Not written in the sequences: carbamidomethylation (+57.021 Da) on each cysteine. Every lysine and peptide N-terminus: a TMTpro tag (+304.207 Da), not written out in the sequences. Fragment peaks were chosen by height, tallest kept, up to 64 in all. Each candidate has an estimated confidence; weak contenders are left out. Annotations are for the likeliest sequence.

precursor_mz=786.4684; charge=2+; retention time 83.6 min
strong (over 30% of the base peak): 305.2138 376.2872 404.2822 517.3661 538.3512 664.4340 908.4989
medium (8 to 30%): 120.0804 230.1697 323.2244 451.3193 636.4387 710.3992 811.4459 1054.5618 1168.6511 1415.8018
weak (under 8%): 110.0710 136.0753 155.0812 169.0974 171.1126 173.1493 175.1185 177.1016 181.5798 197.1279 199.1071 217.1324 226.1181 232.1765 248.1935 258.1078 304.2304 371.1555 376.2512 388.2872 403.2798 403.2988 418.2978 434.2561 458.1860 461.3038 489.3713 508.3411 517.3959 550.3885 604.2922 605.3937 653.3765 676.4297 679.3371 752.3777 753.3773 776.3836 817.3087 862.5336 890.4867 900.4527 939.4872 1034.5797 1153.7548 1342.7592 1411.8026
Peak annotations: y1 = 451.3193, y2 = 538.3512, y3 = 653.3765, y4 = 710.3992, y5 = 811.4459, y6 = 908.4989, y8 = 1168.6511, b1 = 404.2822, b2 = 517.3661, b3 = 664.4340, b5 = 862.5336, b7 = 1034.5797, y6-H2O = 890.4867, a1 = 376.2872, a2 = 489.3713, a3 = 636.4387, internal-PT-CO = 171.1126, internal-PT = 199.1071, internal-PTGD = 371.1555, internal-PTGDS = 458.1860, imm F = 120.0804, intact tag = 305.2138
Proposed peptide: VIFPTGDSK
How sure: 0.99
Theoretical neutral mass: 1570.9216 Da | Precursor error: +0.4 ppm | Explained intensity: 68% | Cleavages seen: 8 of 8 | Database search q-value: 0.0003 | Protein match: DNA-directed RNA polymerase II subunit RPB1 (Polr2a, P08775) | Position in protein: 968-976 | Species: Mus musculus

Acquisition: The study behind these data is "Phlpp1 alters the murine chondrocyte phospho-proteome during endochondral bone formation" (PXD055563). This sample is of Mus musculus origin. Sample details: material: chondrocytes; extract: total protein (unenriched); fraction: 04. The peptides come from proteins digested with trypsin. Spectra were acquired on Orbitrap Fusion Lumos.